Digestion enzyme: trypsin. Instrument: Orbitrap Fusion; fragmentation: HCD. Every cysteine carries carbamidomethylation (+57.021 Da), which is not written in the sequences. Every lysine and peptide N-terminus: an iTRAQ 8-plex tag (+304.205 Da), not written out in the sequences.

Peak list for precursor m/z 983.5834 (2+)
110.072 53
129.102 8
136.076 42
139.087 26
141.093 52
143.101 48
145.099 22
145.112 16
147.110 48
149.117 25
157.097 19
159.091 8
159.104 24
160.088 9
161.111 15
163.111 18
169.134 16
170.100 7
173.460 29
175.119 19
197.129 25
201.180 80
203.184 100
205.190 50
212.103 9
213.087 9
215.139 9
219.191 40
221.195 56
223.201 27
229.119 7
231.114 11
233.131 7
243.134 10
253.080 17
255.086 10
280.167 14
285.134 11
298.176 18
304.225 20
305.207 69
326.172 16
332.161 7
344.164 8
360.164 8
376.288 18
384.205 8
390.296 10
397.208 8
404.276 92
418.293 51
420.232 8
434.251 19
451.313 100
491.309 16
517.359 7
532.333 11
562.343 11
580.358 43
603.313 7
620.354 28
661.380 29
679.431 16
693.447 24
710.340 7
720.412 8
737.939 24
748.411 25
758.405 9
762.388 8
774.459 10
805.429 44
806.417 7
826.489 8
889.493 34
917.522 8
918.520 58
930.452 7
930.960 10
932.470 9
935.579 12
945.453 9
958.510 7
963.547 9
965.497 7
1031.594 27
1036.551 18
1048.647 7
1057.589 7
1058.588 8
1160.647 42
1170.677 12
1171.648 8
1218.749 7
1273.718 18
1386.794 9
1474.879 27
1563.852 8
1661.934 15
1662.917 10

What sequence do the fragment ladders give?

Precursor neutral mass is 1965.152 Da (m/z 983.5834, charge state 2+).

With water plus a proton (19.018) as the starting point, the y ladder from the C-terminus reads:
y1 451.313: +432.295 = K(+304.21)
y2 580.358: +129.045 = E
y3 693.447: +113.089 = L/I
y5 935.579: +242.132 = perhaps E + L/I (order unknown)
y6 1048.647: +113.068 = L/I
y8 1218.749: +170.102 = perhaps A + V, or G + L/I (order unknown)
How far from the last y ion to MH+? 747.41 = an open gap

The b ions, taken from the N-terminus, build up from a proton (1.007):
b1 404.276: +403.269 = V with the terminal +304.21
b2 491.309: +87.033 = S
b3 620.354: +129.045 = E
b4 748.411: +128.057 = Q
b5 805.429: +57.018 = G
b6 918.520: +113.091 = L/I
b7 1031.594: +113.074 = L/I
b8 1160.647: +129.053 = E
b9 1273.718: +113.071 = L/I
b10 1386.794: +113.076 = L/I
Delta (MH+ - H2O - last b): 561.35 = perhaps E + K(+304.21) (order unknown)

Matched to VSEQGLIEILEK, 1965.161 Da calc. The mass differences alone cannot distinguish L from I.

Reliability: 0.99
Ions assigned: 305.207 -> cleaved tag | 376.288 -> a1 | 404.276 -> b1 | 451.313 -> y1 | 491.309 -> b2 | 562.343 -> y2-18 | 580.358 -> y2 | 620.354 -> b3 | 693.447 -> y3 | 720.412 -> a4 | 748.411 -> b4 | 805.429 -> b5 | 918.520 -> b6 | 935.579 -> y5 | 1031.594 -> b7 | 1048.647 -> y6 | 1160.647 -> b8 | 1218.749 -> y8 | 1273.718 -> b9 | 1386.794 -> b10